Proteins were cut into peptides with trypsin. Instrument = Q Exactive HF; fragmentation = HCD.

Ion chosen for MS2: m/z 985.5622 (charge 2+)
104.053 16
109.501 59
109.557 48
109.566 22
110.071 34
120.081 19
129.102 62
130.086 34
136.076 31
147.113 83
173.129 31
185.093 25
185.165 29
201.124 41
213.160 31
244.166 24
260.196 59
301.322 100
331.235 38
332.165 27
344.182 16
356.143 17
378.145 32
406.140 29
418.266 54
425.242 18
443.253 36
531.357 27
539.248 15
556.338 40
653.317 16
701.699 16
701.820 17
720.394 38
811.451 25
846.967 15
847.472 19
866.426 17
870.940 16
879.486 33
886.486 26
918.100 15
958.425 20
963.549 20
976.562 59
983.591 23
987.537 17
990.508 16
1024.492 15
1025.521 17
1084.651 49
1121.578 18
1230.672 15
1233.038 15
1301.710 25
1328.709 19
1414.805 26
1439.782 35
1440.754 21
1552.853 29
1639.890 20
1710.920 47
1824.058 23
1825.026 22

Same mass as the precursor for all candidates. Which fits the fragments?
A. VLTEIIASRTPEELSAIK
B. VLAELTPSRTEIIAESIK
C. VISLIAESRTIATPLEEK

Selected: A, VLTEIIASRTPEELSAIK. Number of matched b and y ions: 21 for A, 6 for B and 3 for C.

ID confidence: firm, 99%
Fragment annotation: 129.102 -> y1-H2O | 130.086 -> y1-NH3 | 147.113 -> y1 | 173.129 -> internal LS-CO | 185.165 -> a2 | 201.124 -> internal LS | 213.160 -> b2 | 260.196 -> y2 | 331.235 -> y3 | 344.182 -> internal LTE | 356.143 -> internal PEE | 418.266 -> y4 | 425.242 -> b4-H2O | 443.253 -> b4 | 531.357 -> y5 | 556.338 -> b5 | 720.394 -> b13++ | 811.451 -> b15-H2O++ | 846.967 -> b16-H2O++ | 847.472 -> b16-H2O++ isotope | 879.486 -> y16++ | 886.486 -> y8 | 976.562 -> parent-H2O++ | 983.591 -> b9 | 987.537 -> y9 | 1084.651 -> b10 | 1230.672 -> y11 | 1301.710 -> y12 | 1414.805 -> y13 | 1439.782 -> b13 | 1552.853 -> b14 | 1639.890 -> b15 | 1710.920 -> b16